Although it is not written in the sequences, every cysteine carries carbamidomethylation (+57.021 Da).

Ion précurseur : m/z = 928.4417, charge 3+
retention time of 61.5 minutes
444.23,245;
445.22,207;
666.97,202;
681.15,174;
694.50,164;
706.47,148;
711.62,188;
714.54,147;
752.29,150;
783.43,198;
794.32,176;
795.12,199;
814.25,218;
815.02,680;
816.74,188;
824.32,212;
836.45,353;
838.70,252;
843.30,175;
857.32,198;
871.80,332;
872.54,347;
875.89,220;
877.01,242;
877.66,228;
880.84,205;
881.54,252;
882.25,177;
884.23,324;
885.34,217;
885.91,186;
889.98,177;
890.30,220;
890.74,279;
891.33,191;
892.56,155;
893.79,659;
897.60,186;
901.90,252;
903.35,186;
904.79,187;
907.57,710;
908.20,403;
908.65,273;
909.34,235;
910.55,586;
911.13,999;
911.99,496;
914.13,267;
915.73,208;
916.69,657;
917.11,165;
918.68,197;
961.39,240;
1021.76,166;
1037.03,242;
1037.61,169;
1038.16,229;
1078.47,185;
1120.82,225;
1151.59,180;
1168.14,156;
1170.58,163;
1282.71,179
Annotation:
b9 907.57
y4 444.23
y19^2 1037.03
y12^2 or b13-H2O^2 666.97
b22^2 1170.58
y6 706.47
Hits:
* GAQQVNLPVPEGCTDPVAEN(deam)FDPTAR (confidence 0.55)

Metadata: The origin of the sample is Arabidopsis thaliana. The study searches for proteins interacting with ARGONAUTE 1 (AGO1) in Arabidopsis seedlings grown under copper deficiency or copper sufficiency. Twin-Strep-tagged AGO1 complexes from independent transgenic lines were affinity purified and identified by tandem MS, with a TST-GFP line as a control for nonspecific binding. The digesting enzyme was trypsin. Precursors were fragmented using CID; instrument: Orbitrap Fusion. Expect fragment mass errors of up to 0.5 m/z.